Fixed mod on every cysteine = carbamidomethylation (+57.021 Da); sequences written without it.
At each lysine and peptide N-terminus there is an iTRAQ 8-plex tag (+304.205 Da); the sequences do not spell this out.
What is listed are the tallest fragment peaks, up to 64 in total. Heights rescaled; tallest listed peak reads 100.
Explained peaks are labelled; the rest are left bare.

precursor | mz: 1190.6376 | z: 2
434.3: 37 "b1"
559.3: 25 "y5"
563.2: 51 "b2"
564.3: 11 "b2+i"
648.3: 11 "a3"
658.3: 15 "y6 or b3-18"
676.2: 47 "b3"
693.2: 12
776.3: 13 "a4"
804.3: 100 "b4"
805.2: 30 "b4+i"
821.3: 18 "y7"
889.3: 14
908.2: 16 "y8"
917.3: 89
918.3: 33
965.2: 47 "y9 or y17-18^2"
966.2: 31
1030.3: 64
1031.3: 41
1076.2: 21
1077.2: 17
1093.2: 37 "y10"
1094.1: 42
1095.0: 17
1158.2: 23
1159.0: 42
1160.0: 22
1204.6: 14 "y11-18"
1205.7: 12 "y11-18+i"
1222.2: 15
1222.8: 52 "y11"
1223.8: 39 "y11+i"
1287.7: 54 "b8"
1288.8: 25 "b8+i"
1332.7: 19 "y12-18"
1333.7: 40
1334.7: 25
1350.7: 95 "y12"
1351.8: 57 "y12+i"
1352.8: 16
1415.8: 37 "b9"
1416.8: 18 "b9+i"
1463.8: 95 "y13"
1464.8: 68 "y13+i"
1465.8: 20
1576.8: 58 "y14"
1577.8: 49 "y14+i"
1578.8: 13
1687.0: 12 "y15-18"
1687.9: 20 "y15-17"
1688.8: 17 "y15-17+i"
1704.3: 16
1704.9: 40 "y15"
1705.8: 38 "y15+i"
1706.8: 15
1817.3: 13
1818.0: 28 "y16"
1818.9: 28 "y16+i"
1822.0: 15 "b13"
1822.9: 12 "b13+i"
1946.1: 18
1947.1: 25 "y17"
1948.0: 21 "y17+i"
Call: EELQLLQEQGSYVGEVVR, very strong, 99%
Elemental formula: C97[13C]7H170N27[15N]O35; Monoisotopic mass: 2379.2589 Da; Cleavages seen: 12 of 17; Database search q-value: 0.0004; Protein: 26S proteasome regulatory subunit 8 (Psmc5, P62198); Precursor neutral mass: 2379.261 Da; Order taken from the database: Y12-V13, G14-R18

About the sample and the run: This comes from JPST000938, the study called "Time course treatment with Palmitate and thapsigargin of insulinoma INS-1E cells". Material from Rattus rattus was analysed. Experimental condition: material: INS-1E insulinoma cells; strain: INS-1E. Digestion was done with trypsin. MS instrument: LTQ Orbitrap Velos | fragmentation: CID. The fragment scans are low resolution (about ±0.5 m/z).